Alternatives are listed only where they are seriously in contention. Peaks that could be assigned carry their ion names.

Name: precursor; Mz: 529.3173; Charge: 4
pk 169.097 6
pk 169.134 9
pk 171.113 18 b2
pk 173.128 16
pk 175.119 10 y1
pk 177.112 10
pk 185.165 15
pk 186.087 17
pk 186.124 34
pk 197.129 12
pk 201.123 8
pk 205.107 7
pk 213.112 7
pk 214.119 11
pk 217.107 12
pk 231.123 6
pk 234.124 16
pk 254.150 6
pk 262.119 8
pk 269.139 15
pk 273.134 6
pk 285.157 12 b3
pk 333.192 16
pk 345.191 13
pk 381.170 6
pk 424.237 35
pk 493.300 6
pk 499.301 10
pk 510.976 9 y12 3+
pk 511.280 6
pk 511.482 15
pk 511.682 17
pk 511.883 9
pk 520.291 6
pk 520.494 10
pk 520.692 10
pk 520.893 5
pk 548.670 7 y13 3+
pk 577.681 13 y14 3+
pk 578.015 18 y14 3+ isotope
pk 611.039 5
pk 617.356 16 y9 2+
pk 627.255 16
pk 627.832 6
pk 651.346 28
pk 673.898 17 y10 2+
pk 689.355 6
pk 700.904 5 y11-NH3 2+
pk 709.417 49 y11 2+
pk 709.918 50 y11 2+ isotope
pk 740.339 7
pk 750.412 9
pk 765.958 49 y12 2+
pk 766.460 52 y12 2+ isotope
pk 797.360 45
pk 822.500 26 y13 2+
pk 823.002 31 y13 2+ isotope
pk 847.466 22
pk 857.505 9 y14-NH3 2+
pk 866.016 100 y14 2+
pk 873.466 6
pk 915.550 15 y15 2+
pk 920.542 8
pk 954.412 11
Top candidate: VANVSLLALYKEKKERPR (99%)
Modifications: none
Molecular formula: C95H164N28O26
Precursor mass error: +1.4 ppm
Protein: Small ribosomal subunit protein uS12 (RpS23, Q8T3U2)
Protein positions: 125-142
Species: Drosophila melanogaster
Measured neutral mass: 2113.240 Da
Order not shown by the fragments: V1-A2, Y10-P17

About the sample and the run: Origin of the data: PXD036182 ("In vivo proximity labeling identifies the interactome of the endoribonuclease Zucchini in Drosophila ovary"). The material is from Drosophila melanogaster. Sample conditions: material: ovary; genotype: transgenic Zucchini-TurboID; treatment: bait: Zucchini-TurboID; extract: streptavidin-enriched biotinylated peptides. The peptides result from digestion with trypsin. Spectra were recorded on Orbitrap Eclipse using HCD fragmentation.